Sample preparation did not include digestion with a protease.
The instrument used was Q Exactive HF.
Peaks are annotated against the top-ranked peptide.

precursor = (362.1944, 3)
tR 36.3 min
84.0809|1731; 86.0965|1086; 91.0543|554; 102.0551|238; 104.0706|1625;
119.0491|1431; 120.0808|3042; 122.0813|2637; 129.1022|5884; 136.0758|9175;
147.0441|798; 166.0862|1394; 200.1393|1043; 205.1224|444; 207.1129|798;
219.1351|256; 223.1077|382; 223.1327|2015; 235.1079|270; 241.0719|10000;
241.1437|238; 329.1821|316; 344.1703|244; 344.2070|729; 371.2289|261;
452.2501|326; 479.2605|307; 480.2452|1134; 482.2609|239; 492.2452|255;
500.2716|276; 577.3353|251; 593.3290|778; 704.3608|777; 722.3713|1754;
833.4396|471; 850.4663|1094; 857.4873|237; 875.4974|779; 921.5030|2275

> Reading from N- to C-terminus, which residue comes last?
Phenylalanine, F.

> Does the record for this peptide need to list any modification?
No.

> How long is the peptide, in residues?
The peptide has 9 residues.

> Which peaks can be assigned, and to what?
y1 = 166.09, y2 = 223.11, y4 = 480.25, y5 = 593.33, y6 = 722.37, y7 = 850.47, y8 = 921.50, b2 = 235.11, b4 = 492.25, y6-H2O = 704.36, y7-NH3 = 833.44, y8-H2O++ = 452.25, a2 = 207.11, internal AK = 200.14, internal AKE = 329.18, internal KEL = 371.23, internal ELKE = 500.27, Imm-K-NH3 = 84.08, Imm-L/I = 86.10, Imm-E = 102.06, Imm-F = 120.08, Imm-Y = 136.08

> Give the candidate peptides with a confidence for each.
YAKELKEGF
P(correct): 0.99

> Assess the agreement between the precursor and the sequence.
Referenced to the computed m/z of 362.1940, the error is +1.2 ppm.

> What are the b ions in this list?
b2 and b4.

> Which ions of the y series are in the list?
y1, y2, y4, y5, y6, y7 and y8.